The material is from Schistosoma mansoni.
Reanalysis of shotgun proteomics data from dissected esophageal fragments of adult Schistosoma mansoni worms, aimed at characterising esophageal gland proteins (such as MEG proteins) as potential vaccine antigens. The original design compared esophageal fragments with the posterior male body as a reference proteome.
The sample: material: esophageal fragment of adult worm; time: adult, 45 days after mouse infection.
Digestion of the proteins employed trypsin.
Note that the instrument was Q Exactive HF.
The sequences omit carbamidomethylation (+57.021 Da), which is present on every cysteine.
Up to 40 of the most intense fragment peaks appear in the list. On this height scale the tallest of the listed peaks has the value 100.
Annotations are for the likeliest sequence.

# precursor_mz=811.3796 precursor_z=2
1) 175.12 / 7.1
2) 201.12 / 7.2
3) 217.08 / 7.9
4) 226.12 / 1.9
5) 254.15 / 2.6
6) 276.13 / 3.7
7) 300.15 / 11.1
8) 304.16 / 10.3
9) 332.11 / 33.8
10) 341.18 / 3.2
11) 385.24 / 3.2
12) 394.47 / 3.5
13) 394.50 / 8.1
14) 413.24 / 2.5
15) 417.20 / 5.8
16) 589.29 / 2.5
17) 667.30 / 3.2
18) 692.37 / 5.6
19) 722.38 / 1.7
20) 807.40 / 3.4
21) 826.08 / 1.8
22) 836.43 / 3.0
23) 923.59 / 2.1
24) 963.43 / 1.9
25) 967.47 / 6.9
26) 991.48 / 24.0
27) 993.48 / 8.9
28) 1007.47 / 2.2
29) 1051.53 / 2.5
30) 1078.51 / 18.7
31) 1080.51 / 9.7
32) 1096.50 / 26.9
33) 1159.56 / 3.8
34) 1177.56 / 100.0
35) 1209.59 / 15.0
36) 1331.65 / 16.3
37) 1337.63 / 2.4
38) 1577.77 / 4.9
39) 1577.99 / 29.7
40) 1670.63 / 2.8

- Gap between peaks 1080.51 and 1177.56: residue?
  The residue mass of proline (P) is 97.05, which matches the gap of 97.05.

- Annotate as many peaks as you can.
  * 175.12 = y1
* 692.37 = y5
* 807.40 = y6
* 993.48 = y7
* 1080.51 = y8
* 1177.56 = y9
* 589.29 = y9(2+)
* 217.08 = b2
* 332.11 = b3
* 1159.56 = y9-H2O

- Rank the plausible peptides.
  TDDIPSWDQEFLR (confidence 99%)
Likely also present: LADLIEMNAEYIAR, charge 2, m/z 811.42; its peaks: b3 300.15, b4 413.24, y6 722.38, y7 836.43, y8 967.47, y9 1096.50, y10 1209.59